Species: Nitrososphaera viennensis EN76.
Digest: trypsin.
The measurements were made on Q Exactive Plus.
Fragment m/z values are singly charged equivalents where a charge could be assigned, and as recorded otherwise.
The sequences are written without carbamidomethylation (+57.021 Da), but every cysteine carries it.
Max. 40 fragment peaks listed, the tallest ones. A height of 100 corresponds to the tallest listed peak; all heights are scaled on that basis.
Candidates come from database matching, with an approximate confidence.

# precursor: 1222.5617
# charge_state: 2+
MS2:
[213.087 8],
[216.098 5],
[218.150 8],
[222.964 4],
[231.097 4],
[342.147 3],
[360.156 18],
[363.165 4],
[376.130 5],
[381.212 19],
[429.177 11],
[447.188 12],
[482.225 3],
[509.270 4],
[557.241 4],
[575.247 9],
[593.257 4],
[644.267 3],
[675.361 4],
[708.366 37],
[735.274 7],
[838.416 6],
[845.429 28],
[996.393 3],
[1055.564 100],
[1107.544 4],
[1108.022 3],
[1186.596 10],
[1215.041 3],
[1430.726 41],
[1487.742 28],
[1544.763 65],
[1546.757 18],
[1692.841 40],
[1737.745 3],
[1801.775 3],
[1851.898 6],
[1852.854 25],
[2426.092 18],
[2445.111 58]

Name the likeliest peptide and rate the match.
ETFSQCFGGPFMPLHAQQYAK - almost certain, 99%

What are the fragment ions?
213.087 is b(2)-18, 216.098 is int SQ, 218.150 is y(2), 231.097 is b(2), 360.156 is b(3)-18, 363.165 is int FSQ, 376.130 is int SQC, 381.212 is y(3), 447.188 is b(4)-18, 509.270 is y(4), 575.247 is b(5)-18, 593.257 is b(5), 675.361 is int PLHAQQ, 708.366 is y(6), 735.274 is b(6)-18, 845.429 is y(7), 996.393 is b(9)-18, 1055.564 is y(9), 1186.596 is y(10), 1430.726 is y(12), 1487.742 is y(13), 1544.763 is y(14)

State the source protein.
Phosphoenolpyruvate carboxykinase (ATP) (pckA, A0A060HP76), residues 384 to 404.

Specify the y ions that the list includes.
y2, y3, y4, y6, y7, y9, y10, y12, y13 and y14.

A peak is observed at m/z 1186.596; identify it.
The identity of the m/z 1186.596 peak is y(10): the last 10 residues (MPLHAQQYAK), charge 1+.

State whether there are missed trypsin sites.
No site was missed.